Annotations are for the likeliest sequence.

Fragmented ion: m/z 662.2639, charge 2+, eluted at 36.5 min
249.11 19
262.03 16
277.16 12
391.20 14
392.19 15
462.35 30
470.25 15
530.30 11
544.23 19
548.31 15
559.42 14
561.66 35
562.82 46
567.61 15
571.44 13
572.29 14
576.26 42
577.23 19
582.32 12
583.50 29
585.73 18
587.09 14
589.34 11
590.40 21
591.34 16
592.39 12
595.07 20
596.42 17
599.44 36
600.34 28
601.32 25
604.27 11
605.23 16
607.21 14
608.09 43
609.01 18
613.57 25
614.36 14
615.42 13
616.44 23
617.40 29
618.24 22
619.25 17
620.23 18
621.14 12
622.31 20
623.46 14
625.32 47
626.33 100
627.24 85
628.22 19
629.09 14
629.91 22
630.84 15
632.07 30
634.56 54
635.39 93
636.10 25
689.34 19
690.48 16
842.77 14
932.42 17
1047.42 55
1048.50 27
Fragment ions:
- 635.39: b4+
- 1047.42: y8+
- 576.26: y5+
- 462.35: y4+
- 1048.50: y8+ iso1
- 689.34: y6+
- 249.11: a2+
- 577.23: y5+ iso1
- 932.42: y7+
- 262.03: y2+
- 392.19: b3+
- 391.20: y3+
- 607.21: a4+
- 277.16: b2+
Ranked matches:
- FEDY[Phospho]LNAESR (near certain)
PTMs: phosphorylation on Y4 | Formula: C54H79N14O23P | Error: -3.6 ppm | Explained intensity: 25% | Backbone bonds with an ion: 7 of 9 | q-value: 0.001 | Neutral mass: 1322.513 Da | Residues the ladder does not order: F1-E2, S9-R10

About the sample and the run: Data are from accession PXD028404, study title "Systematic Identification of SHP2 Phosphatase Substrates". Sample: Homo sapiens. The sample: strain: HEK293 SHP2 knockout; material: cells; genotype: wild-type SHP2; treatment: EGF; extract: global, PT66 phosphotyrosine antibody and PolyMAC enrichment. The proteins had been digested by trypsin. For these measurements the instrument was LTQ Orbitrap Velos and fragmentation was done by CID. Fragment tolerance: 0.5 m/z.